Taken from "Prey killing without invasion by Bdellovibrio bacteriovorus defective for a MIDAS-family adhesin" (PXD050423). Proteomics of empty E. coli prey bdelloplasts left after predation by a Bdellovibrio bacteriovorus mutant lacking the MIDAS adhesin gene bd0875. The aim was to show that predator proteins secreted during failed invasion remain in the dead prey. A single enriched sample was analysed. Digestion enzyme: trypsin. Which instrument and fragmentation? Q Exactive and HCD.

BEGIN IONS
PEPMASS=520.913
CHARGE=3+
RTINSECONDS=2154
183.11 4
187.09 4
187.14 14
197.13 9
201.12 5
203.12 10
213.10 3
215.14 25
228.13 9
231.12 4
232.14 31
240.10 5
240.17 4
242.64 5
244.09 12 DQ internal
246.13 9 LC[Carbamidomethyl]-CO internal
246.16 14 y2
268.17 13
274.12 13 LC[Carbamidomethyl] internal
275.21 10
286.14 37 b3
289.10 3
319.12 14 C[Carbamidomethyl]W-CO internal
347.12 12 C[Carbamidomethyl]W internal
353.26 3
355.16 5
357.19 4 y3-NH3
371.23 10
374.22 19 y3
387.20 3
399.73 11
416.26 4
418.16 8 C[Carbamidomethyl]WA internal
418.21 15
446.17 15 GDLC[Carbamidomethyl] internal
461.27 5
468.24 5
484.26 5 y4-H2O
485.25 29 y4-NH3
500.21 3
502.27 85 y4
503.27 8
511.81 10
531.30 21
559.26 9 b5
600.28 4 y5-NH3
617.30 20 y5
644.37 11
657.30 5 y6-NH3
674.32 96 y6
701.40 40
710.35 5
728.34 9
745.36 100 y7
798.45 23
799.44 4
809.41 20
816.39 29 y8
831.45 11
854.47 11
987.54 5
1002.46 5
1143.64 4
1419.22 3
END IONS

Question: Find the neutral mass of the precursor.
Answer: A neutral mass of 1559.717 Da follows from (m/z − 1.00728) × 3.

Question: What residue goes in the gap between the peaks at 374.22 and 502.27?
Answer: The gap equals 128.05 and corresponds to glutamine (Q), which has a residue mass of 128.06.

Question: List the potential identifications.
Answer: IGDLC[Carbamidomethyl]WAAGDQQAR
Estimated confidence: confident
Alternative assignments: -

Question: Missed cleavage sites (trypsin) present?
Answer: No.

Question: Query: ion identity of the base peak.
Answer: m/z 745.36 is due to y7, that is, the last 7 residues (AGDQQAR), charge 1+.

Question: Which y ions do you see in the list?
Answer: y2, y3, y4, y5, y6, y7 and y8.

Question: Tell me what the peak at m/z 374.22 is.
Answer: That peak, m/z 374.22, is y3: the last 3 residues (QAR), charge 1+.